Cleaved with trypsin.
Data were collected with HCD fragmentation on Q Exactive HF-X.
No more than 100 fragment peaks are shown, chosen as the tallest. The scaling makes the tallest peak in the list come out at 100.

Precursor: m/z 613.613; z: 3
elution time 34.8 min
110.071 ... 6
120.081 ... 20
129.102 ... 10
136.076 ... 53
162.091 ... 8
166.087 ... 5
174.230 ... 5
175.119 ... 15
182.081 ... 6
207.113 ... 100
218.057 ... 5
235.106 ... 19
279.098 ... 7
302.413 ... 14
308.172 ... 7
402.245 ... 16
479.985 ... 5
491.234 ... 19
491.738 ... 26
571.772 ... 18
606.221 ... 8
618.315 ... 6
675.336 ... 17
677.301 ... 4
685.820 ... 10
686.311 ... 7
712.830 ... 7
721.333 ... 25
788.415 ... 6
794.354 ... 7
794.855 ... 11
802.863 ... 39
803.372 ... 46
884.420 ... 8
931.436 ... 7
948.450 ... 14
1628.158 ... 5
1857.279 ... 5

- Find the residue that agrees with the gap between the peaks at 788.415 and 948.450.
  The gap is 160.035, which matches cysteine (C) with carbamidomethylation, residue mass 160.031.

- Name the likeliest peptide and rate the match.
  SFYANNH[+57.0215]C[+57.0215]IGTDLNR, probability 0.90

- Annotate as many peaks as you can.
  y1 +R at 175.119 | y3 +LN at 402.245 | y5 +TD at 618.315 | y6 +G at 675.336 | y7 +I at 788.415 | y8 +C[+57.0215] at 948.450 | y9^2 +H[+57.0215] at 571.772 | y11^2 +NN at 685.820 | y12^2 +A at 721.333 | y13^2 +Y at 802.863 | b2 +SF at 235.106 | y8-NH3 at 931.436 | y11-NH3^2 at 677.301 | y12-NH3^2 at 712.830 | y13-NH3^2 at 794.354 | a2 at 207.113 | imm H at 110.071 | imm F at 120.081 | imm Y at 136.076 | y13-NH3^2+i at 794.855 | y13^2+i at 803.372

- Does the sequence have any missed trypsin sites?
  None.

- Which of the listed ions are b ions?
  b2.

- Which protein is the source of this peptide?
  Carboxypeptidase B2 (CPB2, Q96IY4), residues 243 to 257.